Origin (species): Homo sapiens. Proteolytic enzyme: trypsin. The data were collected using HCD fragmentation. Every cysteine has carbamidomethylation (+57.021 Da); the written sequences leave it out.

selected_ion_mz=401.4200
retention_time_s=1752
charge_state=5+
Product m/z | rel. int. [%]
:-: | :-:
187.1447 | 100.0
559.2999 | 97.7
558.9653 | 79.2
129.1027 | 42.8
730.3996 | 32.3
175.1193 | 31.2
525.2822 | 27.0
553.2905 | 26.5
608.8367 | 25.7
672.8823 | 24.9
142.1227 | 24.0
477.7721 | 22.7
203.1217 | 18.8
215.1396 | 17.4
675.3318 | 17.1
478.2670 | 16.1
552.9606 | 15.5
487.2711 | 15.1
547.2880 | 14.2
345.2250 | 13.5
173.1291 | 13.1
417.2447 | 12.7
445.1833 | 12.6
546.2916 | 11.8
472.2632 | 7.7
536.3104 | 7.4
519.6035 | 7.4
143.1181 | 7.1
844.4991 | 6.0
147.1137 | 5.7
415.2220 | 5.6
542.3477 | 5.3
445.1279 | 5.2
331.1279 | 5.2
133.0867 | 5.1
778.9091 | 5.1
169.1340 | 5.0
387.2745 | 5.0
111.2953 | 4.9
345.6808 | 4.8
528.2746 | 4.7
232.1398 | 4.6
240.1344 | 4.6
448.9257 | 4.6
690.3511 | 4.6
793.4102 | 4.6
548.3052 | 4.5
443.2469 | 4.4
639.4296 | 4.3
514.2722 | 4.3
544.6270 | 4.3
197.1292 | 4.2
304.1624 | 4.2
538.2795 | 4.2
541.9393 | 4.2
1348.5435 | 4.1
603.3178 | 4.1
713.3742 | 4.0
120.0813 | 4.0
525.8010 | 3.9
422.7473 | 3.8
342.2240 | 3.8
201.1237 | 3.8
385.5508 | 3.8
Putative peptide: ITITN[Deamidated]DKGRLSKEEIER (confidence 95%)
Modifications: deamidation on N5 | Chemical formula: C84H147N25O31 | Calculated monoisotopic mass: 2002.0695 Da | Matched intensity: 37% | Neutral mass: 2002.064 Da
Fragment ions: a2 at 187.1447 | y12^2+ at 730.3996 | y1 at 175.1193 | y10^2+ at 608.8367 | y11^2+ at 672.8823 | b2 at 215.1396 | y5 at 675.3318 | y12^3+ at 487.2711 | internal-LS-28 at 173.1291 | y3 at 417.2447 | y4 at 546.2916 | y13-18^2+ at 778.9091 | y4-18 at 528.2746 | y11^3+ at 448.9257 | b2-18 at 197.1292 | y2 at 304.1624 | internal-KGR at 342.2240 | internal-LS at 201.1237